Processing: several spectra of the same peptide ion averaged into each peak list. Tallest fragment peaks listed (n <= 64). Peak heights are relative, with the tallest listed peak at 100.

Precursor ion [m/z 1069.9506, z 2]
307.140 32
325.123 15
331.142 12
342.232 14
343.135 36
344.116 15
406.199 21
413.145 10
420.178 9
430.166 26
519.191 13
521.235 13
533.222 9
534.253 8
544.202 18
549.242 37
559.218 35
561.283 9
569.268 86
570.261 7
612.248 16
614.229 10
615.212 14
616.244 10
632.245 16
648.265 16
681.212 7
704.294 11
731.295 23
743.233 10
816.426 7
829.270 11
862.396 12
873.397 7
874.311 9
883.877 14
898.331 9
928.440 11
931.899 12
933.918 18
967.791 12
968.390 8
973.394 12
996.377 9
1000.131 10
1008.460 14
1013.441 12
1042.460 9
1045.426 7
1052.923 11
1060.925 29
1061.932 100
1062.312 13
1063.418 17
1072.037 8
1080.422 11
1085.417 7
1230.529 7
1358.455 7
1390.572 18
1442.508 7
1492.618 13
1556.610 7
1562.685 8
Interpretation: NNNSFATC[Carbamidomethyl]STDNMIYVC[Carbamidomethyl]K
Match confidence: 99%
Modifications: carbamidomethylation on C8 and carbamidomethylation on C17; Elemental formula: C87H135N25O32S3; Calculated monoisotopic mass: 2137.8867 Da; Explained intensity: 39%; Backbone bonds with an ion: 11 of 17; Order not fixed by the main ion series: D11-I14, C17-K18
Marked peaks: 307.140 y2, 325.123 b3-18, 343.135 b3, 406.199 y3, 413.145 b4-17, 420.178 internal-NSFA, 430.166 b4, 559.218 b5-18, 569.268 y4, 648.265 b6, 731.295 b7-18, 968.390 a9, 996.377 b9, 1042.460 y8, 1060.925 parent-18^2, 1230.529 y10, 1390.572 y11, 1562.685 y13

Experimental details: The biological material was derived from Zea mays. Fragment ions were generated by CID.